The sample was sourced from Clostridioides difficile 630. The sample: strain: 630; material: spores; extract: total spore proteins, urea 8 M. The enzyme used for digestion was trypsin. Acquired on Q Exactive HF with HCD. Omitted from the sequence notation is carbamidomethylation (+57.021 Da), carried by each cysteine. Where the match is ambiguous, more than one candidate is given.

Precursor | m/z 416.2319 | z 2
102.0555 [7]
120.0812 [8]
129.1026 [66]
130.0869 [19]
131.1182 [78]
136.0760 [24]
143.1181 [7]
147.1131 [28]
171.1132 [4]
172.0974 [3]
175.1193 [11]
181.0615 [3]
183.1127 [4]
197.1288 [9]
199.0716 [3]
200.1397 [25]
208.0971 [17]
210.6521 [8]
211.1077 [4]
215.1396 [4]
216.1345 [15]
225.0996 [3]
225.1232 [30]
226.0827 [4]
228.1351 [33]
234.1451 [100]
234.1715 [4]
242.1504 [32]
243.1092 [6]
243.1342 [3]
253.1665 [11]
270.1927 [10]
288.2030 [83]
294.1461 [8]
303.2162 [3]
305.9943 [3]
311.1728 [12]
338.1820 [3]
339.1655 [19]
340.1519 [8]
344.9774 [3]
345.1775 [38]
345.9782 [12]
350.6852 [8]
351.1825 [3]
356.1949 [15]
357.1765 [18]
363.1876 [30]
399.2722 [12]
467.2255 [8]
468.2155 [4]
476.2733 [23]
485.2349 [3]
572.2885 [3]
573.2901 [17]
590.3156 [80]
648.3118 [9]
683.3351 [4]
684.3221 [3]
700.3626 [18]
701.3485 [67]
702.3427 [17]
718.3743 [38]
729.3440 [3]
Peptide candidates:
#1 LQNLESK (prob. 99%)
Precursor error: -0.6 ppm; Bond coverage: 6 of 6; Protein match: Ribonuclease Y (rny, Q18BJ3); Location: 102-108; Organism: Clostridioides difficile; Observed mass: 830.449 Da
Labelled peaks:
y1 +K 147.1131
y2 +S 234.1451
y3 +E 363.1876
y4 +L 476.2733
y5 +N 590.3156
y6 +Q 718.3743
b2 +LQ 242.1504
b3 +N 356.1949
y1-H2O 129.1026
y1-NH3 130.0869
y2-H2O 216.1345
y3-H2O 345.1775
y5-NH3 573.2901
y6-H2O 700.3626
y6-NH3 701.3485
y6-H2O++ 350.6852
b2-NH3 225.1232
b3-H2O 338.1820
b3-NH3 339.1655
int(NL-CO) 200.1397
int(LE-CO) 215.1396
int(NL) 228.1351
int(QN) 243.1092
int(LE) 243.1342
int(NLE) 357.1765
int(QNLE) 485.2349
immonium E 102.0555